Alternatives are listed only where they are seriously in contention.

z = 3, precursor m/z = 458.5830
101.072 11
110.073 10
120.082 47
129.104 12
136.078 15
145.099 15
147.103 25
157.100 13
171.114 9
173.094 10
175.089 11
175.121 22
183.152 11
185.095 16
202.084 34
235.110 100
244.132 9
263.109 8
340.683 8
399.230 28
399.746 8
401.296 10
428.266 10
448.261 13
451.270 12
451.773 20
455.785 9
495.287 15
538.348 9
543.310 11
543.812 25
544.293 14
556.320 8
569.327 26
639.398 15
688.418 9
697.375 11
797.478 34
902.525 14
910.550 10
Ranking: {"DFSNLGTTHLLR": 0.99}
Modifications: none; Formula: C60H96N18O19; Calculated mass: 1372.7099 Da; Share of listed intensity explained: 51%; Bonds covered: 7 of 11; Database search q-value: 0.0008; Protein: Cytochrome b-c1 complex subunit 2, mitochondrial (UQCRC2, P22695); Protein positions: 73-84; Observed mass: 1372.727 Da; Termini: one end was not made by the enzyme; Order not shown by the fragments: D1-F2, S3-N4, G6-T7
Fragment assignments:
235.110: a2
120.082: Imm-F
202.084: int. SN
797.478: y7
399.230: y7(2+)
175.121: y1
639.398: y5
401.296: y3
110.073: Imm-H
910.550: y8
538.348: y4
171.114: int. LG
455.785: y8(2+)
556.320: y10(2+)
263.109: b2

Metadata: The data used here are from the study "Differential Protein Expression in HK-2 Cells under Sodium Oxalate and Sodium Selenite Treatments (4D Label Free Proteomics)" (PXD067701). Taxon: Homo sapiens. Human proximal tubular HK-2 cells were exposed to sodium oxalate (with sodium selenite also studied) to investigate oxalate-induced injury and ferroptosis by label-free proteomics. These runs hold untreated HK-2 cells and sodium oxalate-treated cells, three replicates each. The sample was digested using trypsin. Instrument = Q Exactive; fragmentation = HCD.